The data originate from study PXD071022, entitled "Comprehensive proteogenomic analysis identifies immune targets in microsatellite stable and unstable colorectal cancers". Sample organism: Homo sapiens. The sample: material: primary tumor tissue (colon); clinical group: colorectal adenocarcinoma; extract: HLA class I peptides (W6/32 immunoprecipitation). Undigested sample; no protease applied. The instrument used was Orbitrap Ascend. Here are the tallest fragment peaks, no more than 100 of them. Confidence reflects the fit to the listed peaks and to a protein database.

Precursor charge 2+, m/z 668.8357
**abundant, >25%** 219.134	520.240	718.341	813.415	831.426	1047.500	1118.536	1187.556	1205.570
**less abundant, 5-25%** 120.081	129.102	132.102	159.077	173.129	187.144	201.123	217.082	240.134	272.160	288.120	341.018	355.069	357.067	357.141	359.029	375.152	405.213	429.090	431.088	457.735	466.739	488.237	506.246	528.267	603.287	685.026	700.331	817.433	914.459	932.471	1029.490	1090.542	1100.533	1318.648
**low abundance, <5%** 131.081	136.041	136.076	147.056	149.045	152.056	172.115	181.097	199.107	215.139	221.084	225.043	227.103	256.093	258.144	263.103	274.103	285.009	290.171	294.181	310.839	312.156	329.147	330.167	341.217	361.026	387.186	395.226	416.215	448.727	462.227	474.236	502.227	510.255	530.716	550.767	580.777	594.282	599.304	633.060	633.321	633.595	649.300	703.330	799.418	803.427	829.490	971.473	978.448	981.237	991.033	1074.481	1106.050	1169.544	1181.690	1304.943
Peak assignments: [(132.102, "y1 +L"), (219.134, "y2 +S"), (290.171, "y3 +A"), (506.246, "y5 +TD"), (817.433, "y8 +PTI"), (258.144, "b2 +KE"), (405.213, "b3 +F"), (520.240, "b4 +D"), (718.341, "b6 +PT"), (831.426, "b7 +I"), (416.215, "b7++"), (932.471, "b8 +T"), (466.739, "b8++"), (1047.500, "b9 +D"), (1118.536, "b10 +A"), (1205.570, "b11 +S"), (603.287, "b11++"), (201.123, "y2-H2O"), (272.160, "y3-H2O"), (387.186, "y4-H2O"), (488.237, "y5-H2O"), (799.418, "y8-H2O"), (240.134, "b2-H2O"), (502.227, "b4-H2O"), (700.331, "b6-H2O"), (813.415, "b7-H2O"), (914.459, "b8-H2O"), (457.735, "b8-H2O++"), (1029.490, "b9-H2O"), (1100.533, "b10-H2O"), (550.767, "b10-H2O++"), (1187.556, "b11-H2O"), (594.282, "b11-H2O++"), (803.427, "a7"), (1090.542, "a10"), (131.081, "internal-AS-CO"), (159.077, "internal-AS"), (181.097, "internal-PT-H2O"), (187.144, "internal-TI-CO"), (199.107, "internal-PT"), (215.139, "internal-TI"), (217.082, "internal-TD"), (256.093, "internal-DAS-H2O"), (263.103, "internal-FD"), (274.103, "internal-DAS"), (288.120, "internal-TDA"), (312.156, "internal-ITD-H2O"), (330.167, "internal-ITD"), (375.152, "internal-TDAS"), (528.267, "internal-PTITD"), (599.304, "internal-PTITDA"), (120.081, "immonium F")]
Possible peptides:
  KEFDPTITDASL (0.99)
Matched intensity: 81%
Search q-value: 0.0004
Protein: Caldesmon (CALD1, Q05682)
Position in protein: 119-130
Protein's organism: Homo sapiens